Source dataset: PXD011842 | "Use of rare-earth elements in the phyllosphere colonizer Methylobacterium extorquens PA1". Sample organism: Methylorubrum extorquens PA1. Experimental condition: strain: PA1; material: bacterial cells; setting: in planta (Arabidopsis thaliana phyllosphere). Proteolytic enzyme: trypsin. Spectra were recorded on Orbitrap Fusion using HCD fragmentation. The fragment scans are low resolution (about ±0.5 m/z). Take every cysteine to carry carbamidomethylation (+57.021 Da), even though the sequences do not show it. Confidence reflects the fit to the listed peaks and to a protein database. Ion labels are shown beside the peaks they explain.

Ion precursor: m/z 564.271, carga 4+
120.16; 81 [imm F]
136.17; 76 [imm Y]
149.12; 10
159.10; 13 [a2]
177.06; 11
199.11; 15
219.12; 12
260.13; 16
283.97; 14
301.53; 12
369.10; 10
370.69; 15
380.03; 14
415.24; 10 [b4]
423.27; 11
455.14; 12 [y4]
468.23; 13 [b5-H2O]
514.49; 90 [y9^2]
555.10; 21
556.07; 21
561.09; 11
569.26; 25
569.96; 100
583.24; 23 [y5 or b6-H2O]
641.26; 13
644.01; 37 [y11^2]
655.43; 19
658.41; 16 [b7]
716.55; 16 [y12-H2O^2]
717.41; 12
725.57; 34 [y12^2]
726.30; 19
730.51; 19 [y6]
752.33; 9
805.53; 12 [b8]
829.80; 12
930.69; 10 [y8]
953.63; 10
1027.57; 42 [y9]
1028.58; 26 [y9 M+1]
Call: EGDLADGFYMQPTVFKGHNK
Posterior probability: 0.99
Not ruled out: none
Modifications: none; Theoretical neutral mass: 2253.0525 Da; Matched intensity: 56%; Backbone bonds with an ion: 8 of 19; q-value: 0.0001; Taxon: Methylorubrum extorquens; Residues the ladder does not order: E1-L4, A5-G7, M10-Q11, T13-V14, F15-K16, G17-K20